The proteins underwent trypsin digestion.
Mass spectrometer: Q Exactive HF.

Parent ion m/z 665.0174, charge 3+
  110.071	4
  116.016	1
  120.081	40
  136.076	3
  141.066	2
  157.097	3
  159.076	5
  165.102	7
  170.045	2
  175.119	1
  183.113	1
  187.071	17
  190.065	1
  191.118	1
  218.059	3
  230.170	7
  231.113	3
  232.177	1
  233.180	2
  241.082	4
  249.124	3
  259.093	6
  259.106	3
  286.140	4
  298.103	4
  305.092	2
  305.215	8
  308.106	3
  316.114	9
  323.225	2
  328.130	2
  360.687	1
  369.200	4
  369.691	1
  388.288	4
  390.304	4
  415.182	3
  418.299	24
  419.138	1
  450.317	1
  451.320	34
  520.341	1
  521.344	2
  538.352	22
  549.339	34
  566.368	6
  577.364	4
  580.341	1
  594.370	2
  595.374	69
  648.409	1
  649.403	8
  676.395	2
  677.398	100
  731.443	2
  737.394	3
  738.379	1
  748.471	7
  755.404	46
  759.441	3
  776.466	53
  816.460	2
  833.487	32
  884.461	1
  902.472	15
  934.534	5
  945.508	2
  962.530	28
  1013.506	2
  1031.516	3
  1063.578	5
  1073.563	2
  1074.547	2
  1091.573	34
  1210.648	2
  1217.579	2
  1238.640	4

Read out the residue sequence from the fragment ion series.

With a charge of 3+, the precursor at m/z 665.0174 amounts to 1992.030 Da as a neutral molecule.

The y series goes from the C-terminus, and its starting value is water plus a proton (19.018):
y1 451.320: +432.302 = K(+304.21)
y2 538.352: +87.032 = S
y3 595.374: +57.022 = G
y4 755.404: +160.030 = C(+57.02)
y5 902.472: +147.068 = F
y6 1031.516: +129.044 = E
y? 1217.579: +186.063 = tentatively W, or A + D, or E + G, order unknown
Last y ion to whole peptide (MH+): 775.46 = unidentified residues

b series, read from the N-terminus, starting from a proton (1.007):
b1 418.299: +417.292 = L/I with the terminal +304.21
b2 549.339: +131.040 = M
b3 677.398: +128.059 = Q
b4 776.466: +99.068 = V
b5 833.487: +57.021 = G
b6 962.530: +129.043 = E
b7 1091.573: +129.043 = E
b8 1238.640: +147.067 = F

With a calculated mass of 1992.031 Da, (+304.21)-LMQVGEEFC(+57.02)GSK(+304.21) is the matched peptide. These steps cannot tell L from I.

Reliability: very strong
Fragment ions:
m/z 677.40: b3
m/z 595.37: y3
m/z 776.47: b4
m/z 755.40: y4
m/z 120.08: immonium F
m/z 1091.57: b7
m/z 549.34: b2
m/z 451.32: y1
m/z 833.49: b5
m/z 962.53: b6
m/z 418.30: b1
m/z 538.35: y2
m/z 187.07: internal-GE
m/z 902.47: y5
m/z 316.11: internal-GEE
m/z 305.22: tag ion
m/z 649.40: a3
m/z 748.47: a4
m/z 259.09: internal-EE
m/z 1063.58: a7
m/z 159.08: internal-GE-CO
m/z 934.53: a6
m/z 577.36: y3-H2O
m/z 390.30: a1
m/z 369.20: y4-H2O++
m/z 1238.64: b8
m/z 286.14: internal-VGE
m/z 298.10: internal-GEE-H2O
m/z 241.08: internal-EE-H2O
m/z 308.11: internal-FC(+57.02)
m/z 218.06: internal-C(+57.02)G
m/z 759.44: b4-NH3
m/z 737.39: y4-H2O
m/z 1031.52: y6
m/z 415.18: internal-VGEE
m/z 157.10: internal-VG
m/z 305.09: internal-C(+57.02)GS
m/z 816.46: b5-NH3
m/z 1210.65: a8
m/z 521.34: a2
m/z 1217.58: y8
m/z 1013.51: y6-H2O
m/z 1073.56: b7-H2O
m/z 945.51: b6-NH3
m/z 1074.55: b7-NH3
m/z 369.69: y4-NH3++
m/z 738.38: y4-NH3
m/z 520.34: y2-H2O
m/z 190.07: internal-C(+57.02)G-CO
m/z 884.46: y5-H2O